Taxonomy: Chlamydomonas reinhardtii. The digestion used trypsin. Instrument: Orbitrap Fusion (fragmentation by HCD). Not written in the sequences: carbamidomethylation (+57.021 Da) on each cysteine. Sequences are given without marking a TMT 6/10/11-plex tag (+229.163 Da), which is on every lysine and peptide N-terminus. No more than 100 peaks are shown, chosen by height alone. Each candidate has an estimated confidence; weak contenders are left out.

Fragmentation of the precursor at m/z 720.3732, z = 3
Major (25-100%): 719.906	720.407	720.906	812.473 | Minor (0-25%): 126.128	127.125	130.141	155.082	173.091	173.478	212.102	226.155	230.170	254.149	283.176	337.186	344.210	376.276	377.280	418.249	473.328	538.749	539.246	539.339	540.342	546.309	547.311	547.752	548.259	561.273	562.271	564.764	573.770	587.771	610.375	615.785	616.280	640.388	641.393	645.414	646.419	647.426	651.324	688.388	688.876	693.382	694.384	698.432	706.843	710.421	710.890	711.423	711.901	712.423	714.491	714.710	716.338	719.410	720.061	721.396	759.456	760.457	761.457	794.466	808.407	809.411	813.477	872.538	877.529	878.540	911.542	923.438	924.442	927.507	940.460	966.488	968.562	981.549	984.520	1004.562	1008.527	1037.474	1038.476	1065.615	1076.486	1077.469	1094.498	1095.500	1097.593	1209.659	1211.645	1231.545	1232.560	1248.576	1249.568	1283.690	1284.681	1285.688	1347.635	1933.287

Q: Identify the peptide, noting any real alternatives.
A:
#1 STQFDDNGPGVTATYK | 0.99

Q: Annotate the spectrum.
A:
y5 812.473
y3 640.388
y4 711.423
b8 1094.498
reporter 130.141
y2 539.339
y1 376.276
reporter 127.125
reporter 126.128
b6 923.438
b7 1037.474
y5 M+1 813.477
b8 M+1 1095.500
b5 808.407
b3 546.309
intact tag 230.170
b4 693.382
b10-NH3 1231.545
y4 M+1 712.423
b10 1248.576
b8-H2O 1076.486
y3 M+1 641.393
b7 M+1 1038.476
int GP 155.082
b8-NH3 1077.469
y5-H2O 794.466
b10 M+1 1249.568
y7 968.562
b6 M+1 924.442
y2 M+1 540.342
y6 911.542
int PGV 254.149
b5 M+1 809.411
int TA 173.091
int GPG 212.102
b4 M+1 694.384
y8 1065.615
b2 418.249
b3 M+1 547.311
y1 M+1 377.280
b11 1347.635